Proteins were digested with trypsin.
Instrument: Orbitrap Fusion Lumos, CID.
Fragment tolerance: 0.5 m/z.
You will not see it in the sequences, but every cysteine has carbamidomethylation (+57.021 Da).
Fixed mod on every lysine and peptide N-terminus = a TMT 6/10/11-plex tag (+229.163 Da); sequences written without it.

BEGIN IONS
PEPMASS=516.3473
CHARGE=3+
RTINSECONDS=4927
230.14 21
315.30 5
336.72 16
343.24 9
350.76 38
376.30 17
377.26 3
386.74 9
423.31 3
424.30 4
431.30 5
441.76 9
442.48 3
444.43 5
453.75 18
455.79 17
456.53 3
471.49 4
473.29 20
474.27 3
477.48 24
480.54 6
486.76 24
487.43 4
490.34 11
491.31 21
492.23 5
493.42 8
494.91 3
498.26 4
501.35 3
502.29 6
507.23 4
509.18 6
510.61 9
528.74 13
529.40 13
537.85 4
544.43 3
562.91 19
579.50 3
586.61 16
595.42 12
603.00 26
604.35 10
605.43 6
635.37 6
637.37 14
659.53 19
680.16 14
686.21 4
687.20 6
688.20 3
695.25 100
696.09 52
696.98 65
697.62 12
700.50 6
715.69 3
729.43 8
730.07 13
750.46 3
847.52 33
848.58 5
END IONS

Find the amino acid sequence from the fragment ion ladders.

The precursor has m/z 516.3473 and charge 3+, which gives a neutral mass of 1546.020 Da.

The y-ion series, read from the C-terminus, with a start of 19.018 (water plus a proton):
y1 376.30: +357.28 = K(+229.16)
y2 490.34: +114.04 = N
y3 637.37: +147.03 = F
y4 750.46: +113.09 = L/I
y5 847.52: +97.06 = P
From the end of the y ladder to the whole peptide (MH+): 699.51 = possibly K(+229.16) + L/I, after taking off the terminal +229.16

Start at 1.007 (a proton) and follow the b series from the N-terminus:
b1 343.24: +342.23 = L/I with the terminal +229.16
b2 700.50: +357.26 = K(+229.16)

The peptide in the match is LKPLFNK, at 1546.022 Da by calculation. Caveat: nothing in these steps tells L from I.

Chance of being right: 99%
What each peak is:
  315.30 a1+
  343.24 b1+
  350.76 b2++
  376.30 y1+
  377.26 y1+ 13C
  424.30 y5++
  455.79 b4++
  473.29 y2-NH3+
  474.27 y2-NH3+ 13C
  490.34 y2+
  510.61 prec-H2O+++
  529.40 b5++
  586.61 b6++
  603.00 y6++
  637.37 y3+
  700.50 b2+
  750.46 y4+
  847.52 y5+
  848.58 y5+ 13C